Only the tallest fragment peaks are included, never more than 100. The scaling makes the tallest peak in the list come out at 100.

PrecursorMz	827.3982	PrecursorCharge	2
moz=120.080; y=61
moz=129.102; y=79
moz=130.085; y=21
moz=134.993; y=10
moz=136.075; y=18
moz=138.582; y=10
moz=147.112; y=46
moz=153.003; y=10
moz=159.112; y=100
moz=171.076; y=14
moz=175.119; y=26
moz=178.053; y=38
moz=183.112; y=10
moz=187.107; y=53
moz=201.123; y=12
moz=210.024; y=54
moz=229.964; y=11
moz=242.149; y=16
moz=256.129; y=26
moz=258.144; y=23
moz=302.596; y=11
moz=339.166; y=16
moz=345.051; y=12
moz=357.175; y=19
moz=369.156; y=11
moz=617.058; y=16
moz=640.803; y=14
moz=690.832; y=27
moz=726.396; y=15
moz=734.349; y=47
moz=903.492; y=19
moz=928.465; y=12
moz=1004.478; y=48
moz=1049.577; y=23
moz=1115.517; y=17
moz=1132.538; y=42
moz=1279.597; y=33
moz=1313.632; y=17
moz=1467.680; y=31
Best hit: SVSTFQYDRFFEK
Assignment confidence: almost certain, 99%
Modified residues: none; Chemical formula: C77H108N18O23; Monoisotopic mass: 1652.7835 Da; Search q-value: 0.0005; From protein: 5-aminolevulinate synthase, non-specific, mitochondrial (ALAS1, P13196); Measured neutral mass: 1652.782 Da; Residues whose order the peaks leave open: S1-V2, Y7-D8, R9-E12
Peaks accounted for:
| m/z | ion |
|---|---|
| 147.112 | y1 |
| 726.396 | y5 |
| 1004.478 | y7 |
| 1132.538 | y8 |
| 1279.597 | y9 |
| 690.832 | y10^2 |
| 1467.680 | y11 |
| 734.349 | y11^2 |
| 187.107 | b2 |
| 129.102 | y1-H2O |
| 130.085 | y1-NH3 |
| 258.144 | y2-H2O |
| 1115.517 | y8-NH3 |
| 256.129 | b3-H2O |
| 357.175 | b4-H2O |
| 159.112 | a2 |
| 120.080 | Imm-F |
| 136.075 | Imm-Y |

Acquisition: Species in the dataset: Homo sapiens and Mus musculus. Enzymatic digestion was performed using trypsin. MS used: Q Exactive.